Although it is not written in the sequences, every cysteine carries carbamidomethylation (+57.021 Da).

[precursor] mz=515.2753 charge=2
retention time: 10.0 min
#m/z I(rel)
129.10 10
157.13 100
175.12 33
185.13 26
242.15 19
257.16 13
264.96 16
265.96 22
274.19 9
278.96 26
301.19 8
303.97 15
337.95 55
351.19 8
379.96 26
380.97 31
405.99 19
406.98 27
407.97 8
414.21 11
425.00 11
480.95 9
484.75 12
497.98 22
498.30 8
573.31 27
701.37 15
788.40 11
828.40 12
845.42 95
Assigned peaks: {"y(1)": 175.12, "y(2)": 274.19, "y(5)": 573.31, "y(6)": 701.37, "y(6)^2+": 351.19, "y(7)": 788.40, "y(8)": 845.42, "b(2)": 185.13, "b(3)": 242.15, "y(2)-17": 257.16, "y(8)-17": 828.40, "y(8)-18^2+": 414.21, "a(2)": 157.13}
Best match: AIGSQGQNVR - 99%
Modified residues: none
Theoretical neutral mass: 1028.5363 Da
Explained intensity: 54%
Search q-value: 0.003
Observed mass: 1028.536 Da

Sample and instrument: Sample details: material: biological traces on historical clothing; extract: SDS-PAGE single band, trypsin digest. Proteolytic enzyme: trypsin. Source instrument: Orbitrap Astral.